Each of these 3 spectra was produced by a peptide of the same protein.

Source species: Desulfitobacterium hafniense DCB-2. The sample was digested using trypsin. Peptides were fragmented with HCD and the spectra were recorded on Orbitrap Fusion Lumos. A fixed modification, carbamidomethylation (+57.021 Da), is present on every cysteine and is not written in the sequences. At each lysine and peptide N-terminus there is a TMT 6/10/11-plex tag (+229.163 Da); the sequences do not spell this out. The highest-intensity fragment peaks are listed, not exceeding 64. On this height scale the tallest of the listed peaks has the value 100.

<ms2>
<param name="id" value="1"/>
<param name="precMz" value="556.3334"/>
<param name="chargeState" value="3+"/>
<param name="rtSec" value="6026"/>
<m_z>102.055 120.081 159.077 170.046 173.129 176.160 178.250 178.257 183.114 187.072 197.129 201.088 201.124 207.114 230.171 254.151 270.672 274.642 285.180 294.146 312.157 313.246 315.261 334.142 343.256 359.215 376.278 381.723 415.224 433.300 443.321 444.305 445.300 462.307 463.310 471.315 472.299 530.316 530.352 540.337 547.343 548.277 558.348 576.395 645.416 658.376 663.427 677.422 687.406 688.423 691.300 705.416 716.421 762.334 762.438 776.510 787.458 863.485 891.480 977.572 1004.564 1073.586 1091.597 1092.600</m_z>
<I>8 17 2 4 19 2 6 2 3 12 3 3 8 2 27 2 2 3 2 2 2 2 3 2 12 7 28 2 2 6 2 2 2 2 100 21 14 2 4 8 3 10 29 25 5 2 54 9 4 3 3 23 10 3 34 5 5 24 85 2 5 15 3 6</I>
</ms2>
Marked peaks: 376.278 [y(1)], 463.310 [y(2)], 576.395 [y(3)], 663.427 [y(4)], 776.510 [y(5)], 343.256 [b(1)], 471.315 [b(2)], 558.348 [b(3)], 705.416 [b(4)], 762.438 [b(5)], 891.480 [b(6)], 1004.564 [b(7)], 1091.597 [b(8)], 445.300 [y(2)-H2O], 645.416 [y(4)-H2O], 540.337 [b(3)-H2O], 687.406 [b(4)-H2O], 1073.586 [b(8)-H2O], 315.261 [a(1)], 443.321 [a(2)], 530.352 [a(3)], 677.422 [a(4)], 863.485 [a(6)], 159.077 [GE-CO internal], 173.129 [IS-CO internal], 183.114 [IS-H2O internal], 187.072 [GE internal], 201.124 [IS internal], 334.142 [FGE internal], 102.055 [imm(E)], 120.081 [imm(F)], 230.171 [cleaved tag]
Call: LQSFGEISLSK
Probability: 99%
Lower-ranked matches: n/a

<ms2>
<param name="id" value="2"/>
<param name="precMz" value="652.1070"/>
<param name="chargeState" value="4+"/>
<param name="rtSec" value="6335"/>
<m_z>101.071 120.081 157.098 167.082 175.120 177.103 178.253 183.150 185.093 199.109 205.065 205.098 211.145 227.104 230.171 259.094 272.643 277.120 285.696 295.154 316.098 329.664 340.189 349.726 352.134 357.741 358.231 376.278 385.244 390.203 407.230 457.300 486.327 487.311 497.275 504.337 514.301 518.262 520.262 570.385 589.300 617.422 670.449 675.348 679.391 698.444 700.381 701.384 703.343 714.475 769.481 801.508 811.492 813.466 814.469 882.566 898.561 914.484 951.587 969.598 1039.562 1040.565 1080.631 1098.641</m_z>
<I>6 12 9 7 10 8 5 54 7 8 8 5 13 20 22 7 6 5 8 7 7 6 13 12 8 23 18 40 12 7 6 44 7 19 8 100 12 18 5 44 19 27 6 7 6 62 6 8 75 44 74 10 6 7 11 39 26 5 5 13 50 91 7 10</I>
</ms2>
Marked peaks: 376.278 [y(1)], 504.337 [y(2)], 617.422 [y(3)], 714.475 [y(4)], 357.741 [y(4) 2+], 801.508 [y(5)], 898.561 [y(6)], 514.301 [y(7) 2+], 358.231 [b(1)], 457.300 [b(2)], 570.385 [b(3)], 698.444 [b(4)], 769.481 [b(5)], 882.566 [b(6)], 969.598 [b(7)], 1098.641 [b(8)], 486.327 [y(2)-H2O], 487.311 [y(2)-NH3], 951.587 [b(7)-H2O], 1080.631 [b(8)-H2O], 670.449 [a(4)], 157.098 [PS-CO internal], 167.082 [PS-H2O internal], 177.103 [GF-CO internal], 183.150 [PI-CO internal], 185.093 [PS internal], 199.109 [EP-CO internal], 205.065 [M(+15.99)G internal], 205.098 [GF internal], 211.145 [PI internal], 227.104 [EP internal], 259.094 [EE internal], 277.120 [FE internal], 352.134 [M(+15.99)GF internal], 101.071 [imm(Q)], 120.081 [imm(F)], 230.171 [cleaved tag]
Call: QVLQALSEM(+15.99)GFEEPSPIQK
Probability: 99%
Lower-ranked matches: n/a

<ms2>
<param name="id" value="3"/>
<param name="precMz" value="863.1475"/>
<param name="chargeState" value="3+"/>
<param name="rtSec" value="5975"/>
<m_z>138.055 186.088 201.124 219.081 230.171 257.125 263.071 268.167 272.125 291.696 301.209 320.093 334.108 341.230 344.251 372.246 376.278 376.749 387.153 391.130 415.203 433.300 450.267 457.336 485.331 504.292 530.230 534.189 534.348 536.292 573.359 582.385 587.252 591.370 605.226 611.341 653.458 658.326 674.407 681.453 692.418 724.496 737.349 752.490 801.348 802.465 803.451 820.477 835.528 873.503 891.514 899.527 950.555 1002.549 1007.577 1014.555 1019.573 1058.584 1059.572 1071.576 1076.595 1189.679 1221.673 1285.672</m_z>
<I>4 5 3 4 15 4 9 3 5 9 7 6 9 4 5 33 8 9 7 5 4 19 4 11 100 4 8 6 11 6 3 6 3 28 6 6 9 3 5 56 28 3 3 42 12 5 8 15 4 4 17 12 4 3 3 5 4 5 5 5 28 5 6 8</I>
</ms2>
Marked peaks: 376.278 [y(1)], 433.300 [y(2)], 534.348 [y(3)], 591.370 [y(4)], 692.418 [y(5)], 820.477 [y(6)], 891.514 [y(7)], 1019.573 [y(8)], 1076.595 [y(9)], 1189.679 [y(10)], 301.209 [b(1)], 372.246 [b(2)], 485.331 [b(3)], 582.385 [b(4)], 681.453 [b(5)], 752.490 [b(6)], 899.527 [b(7)], 1014.555 [b(8)], 1071.576 [b(9)], 1285.672 [b(11)], 573.359 [y(4)-H2O], 674.407 [y(5)-H2O], 802.465 [y(6)-H2O], 803.451 [y(6)-NH3], 873.503 [y(7)-H2O], 1002.549 [y(8)-NH3], 1058.584 [y(9)-H2O], 1059.572 [y(9)-NH3], 835.528 [b(7)-CH4SO], 950.555 [b(8)-CH4SO], 1007.577 [b(9)-CH4SO], 1221.673 [b(11)-CH4SO], 344.251 [a(2)], 457.336 [a(3)], 653.458 [a(5)], 724.496 [a(6)], 186.088 [GQ internal], 219.081 [AM(+15.99) internal], 257.125 [GQA internal], 263.071 [M(+15.99)D internal], 268.167 [PVA internal], 272.125 [DGV internal], 320.093 [M(+15.99)DG internal], 334.108 [AM(+15.99)D internal], 387.153 [DGVD internal], 391.130 [AM(+15.99)DG internal], 415.203 [PVAM(+15.99) internal], 530.230 [PVAM(+15.99)D internal], 587.252 [PVAM(+15.99)DG internal], 230.171 [cleaved tag]
Call: AAIPVAM(+15.99)DGVDLIGQAQTGTGK
Probability: 99%
Lower-ranked matches: n/a

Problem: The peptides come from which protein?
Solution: ATP-dependent RNA helicase CshA (Dhaf_3118, B8G080).

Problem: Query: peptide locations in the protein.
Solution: LQSFGEISLSK (6-16), QVLQALSEMGFEEPSPIQK (17-35), AAIPVAMDGVDLIGQAQTGTGK (36-57).

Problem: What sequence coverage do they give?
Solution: 52 of its 530 residues (10%).